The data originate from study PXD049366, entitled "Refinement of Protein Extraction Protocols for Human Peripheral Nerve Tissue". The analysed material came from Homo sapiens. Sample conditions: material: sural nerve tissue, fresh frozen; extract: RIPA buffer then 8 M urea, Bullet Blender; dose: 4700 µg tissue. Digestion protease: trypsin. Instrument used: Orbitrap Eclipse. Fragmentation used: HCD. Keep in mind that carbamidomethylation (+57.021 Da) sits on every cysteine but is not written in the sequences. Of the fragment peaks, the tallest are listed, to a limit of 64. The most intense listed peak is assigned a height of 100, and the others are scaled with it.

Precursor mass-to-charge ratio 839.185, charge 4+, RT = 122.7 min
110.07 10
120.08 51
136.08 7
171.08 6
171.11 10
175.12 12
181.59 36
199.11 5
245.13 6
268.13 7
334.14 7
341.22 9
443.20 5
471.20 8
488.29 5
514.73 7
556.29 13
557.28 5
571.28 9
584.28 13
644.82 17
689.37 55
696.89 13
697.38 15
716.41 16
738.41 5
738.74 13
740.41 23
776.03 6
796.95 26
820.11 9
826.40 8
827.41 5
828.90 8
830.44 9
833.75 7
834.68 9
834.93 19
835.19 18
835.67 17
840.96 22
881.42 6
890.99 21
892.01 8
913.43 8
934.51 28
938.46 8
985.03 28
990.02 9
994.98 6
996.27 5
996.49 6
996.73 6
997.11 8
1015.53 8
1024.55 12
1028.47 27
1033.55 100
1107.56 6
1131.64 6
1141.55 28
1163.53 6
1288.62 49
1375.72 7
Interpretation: FGEHLLESDLFPTSTSLSPFYLRPPSFLR (confident)
PTMs: none; Share of listed intensity explained: 73%; Bond coverage: 16 of 28; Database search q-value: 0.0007; Neutral mass: 3352.711 Da; Termini: one end was not made by the enzyme; Residues the ladder does not order: F1-E3, L6-E7, T15-S16, P19-R23, P24-L28
Marked peaks: 1033.55 is y18(2+), 689.37 is y18(3+), 120.08 is F immonium, 1288.62 is b11, 1141.55 is b10, 985.03 is y17(2+), 934.51 is y16(2+), 1028.47 is b9, 796.95 is y13(2+), 740.41 is y12(2+), 890.99 is y15(2+), 834.93 is precursor-17(4+), 835.19 is precursor-17(4+) 13C, 644.82 is b11(2+), 716.41 is y6, 584.28 is b5, 696.89 is y11(2+), 556.29 is a5, 1024.55 is y18-18(2+), 175.12 is y1, 171.11 is internal PT-28, 110.07 is H immonium, 834.68 is precursor-18(4+), 571.28 is b10(2+), 828.90 is b15-18(2+), 826.40 is b7, 913.43 is b8, 471.20 is b4, 136.08 is Y immonium, 334.14 is b3, 514.73 is b9(2+), 245.13 is internal FP, 881.42 is b16(2+), 1131.64 is y9-17, 738.41 is y19(3+), 199.11 is internal PT, 443.20 is a4